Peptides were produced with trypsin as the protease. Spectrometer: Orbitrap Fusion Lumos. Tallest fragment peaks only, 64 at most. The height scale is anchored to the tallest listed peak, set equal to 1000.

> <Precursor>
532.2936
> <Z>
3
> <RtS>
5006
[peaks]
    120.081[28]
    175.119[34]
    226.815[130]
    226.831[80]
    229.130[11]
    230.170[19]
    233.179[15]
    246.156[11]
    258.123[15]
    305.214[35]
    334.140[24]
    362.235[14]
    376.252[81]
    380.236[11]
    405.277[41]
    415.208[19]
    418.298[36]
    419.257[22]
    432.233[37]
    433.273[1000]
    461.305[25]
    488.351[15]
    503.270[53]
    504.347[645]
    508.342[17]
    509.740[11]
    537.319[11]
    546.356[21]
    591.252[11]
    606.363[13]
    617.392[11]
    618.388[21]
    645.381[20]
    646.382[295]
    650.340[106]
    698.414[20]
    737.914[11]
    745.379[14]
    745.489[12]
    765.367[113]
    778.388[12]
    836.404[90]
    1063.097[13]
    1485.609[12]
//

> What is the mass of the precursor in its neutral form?
1593.859 Da, which is the difference m/z − 1.00728 multiplied by 3.

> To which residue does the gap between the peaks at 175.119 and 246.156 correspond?
Gap of 71.037 observed, consistent with residue mass 71.037 for alanine (A).

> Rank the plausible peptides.
(+304.21)-GAVNLADFAWAR, confident, 99%

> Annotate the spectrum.
  120.081 immonium F
  175.119 y1
  229.130 y2-NH3
  246.156 y2
  258.123 internal AW
  305.214 cleaved tag
  334.140 internal ADF
  362.235 b1
  405.277 a2
  415.208 y3-NH3
  432.233 y3
  433.273 b2
  503.270 y4
  504.347 a3
  618.388 a4
  646.382 b4
  650.340 y5
  765.367 y6
  836.404 y7

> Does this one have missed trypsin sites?
Zero.

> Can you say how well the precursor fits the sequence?
The calculated m/z is 532.2935, so the error is +0.1 ppm.

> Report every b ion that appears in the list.
b1, b2 and b4.

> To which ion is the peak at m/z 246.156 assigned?
It is y2 at m/z 246.156: the last 2 residues (AR), charge 1+.